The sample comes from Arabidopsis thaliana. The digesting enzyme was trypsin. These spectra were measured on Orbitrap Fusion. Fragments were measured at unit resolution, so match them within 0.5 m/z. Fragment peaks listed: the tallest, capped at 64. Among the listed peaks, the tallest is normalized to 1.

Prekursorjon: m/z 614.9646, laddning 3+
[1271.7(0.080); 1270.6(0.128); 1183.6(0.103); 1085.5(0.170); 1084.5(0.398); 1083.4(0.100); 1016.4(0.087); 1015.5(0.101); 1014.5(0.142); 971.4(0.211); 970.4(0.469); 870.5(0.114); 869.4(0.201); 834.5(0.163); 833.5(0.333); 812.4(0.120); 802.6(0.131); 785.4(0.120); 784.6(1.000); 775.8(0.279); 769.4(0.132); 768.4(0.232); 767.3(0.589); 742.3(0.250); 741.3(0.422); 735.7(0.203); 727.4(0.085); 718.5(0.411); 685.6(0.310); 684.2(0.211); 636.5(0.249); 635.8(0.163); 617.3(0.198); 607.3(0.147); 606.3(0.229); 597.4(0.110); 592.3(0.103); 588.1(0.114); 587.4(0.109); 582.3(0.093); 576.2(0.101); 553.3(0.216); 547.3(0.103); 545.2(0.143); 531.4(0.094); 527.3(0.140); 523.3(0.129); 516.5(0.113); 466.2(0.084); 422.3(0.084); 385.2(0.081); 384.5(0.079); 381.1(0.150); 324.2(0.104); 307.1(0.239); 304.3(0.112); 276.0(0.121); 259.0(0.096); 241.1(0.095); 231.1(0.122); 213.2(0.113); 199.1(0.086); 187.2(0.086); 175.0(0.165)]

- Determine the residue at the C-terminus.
  The residue is arginine (R).

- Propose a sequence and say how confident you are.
  AGM[+15.9949]PTVSVNHDTGGGSAIR (99%)

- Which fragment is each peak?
  784.6 y16++ | 970.4 y10 | 741.3 b8-H2O | 718.5 y8 | 1084.5 y11 | 833.5 y9 | 685.6 y14++ | 742.3 b8-H2O iso1 | 971.4 y10 iso1 | 735.7 y15++ | 617.3 y7 | 1085.5 y11 iso1 | 175.0 y1 | 834.5 y9 iso1 | 635.8 y13++ | 1270.6 y13 | 276.0 b3 | 592.3 y12++ | 1183.6 y12 | 1271.7 y13 iso1

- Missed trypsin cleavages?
  None.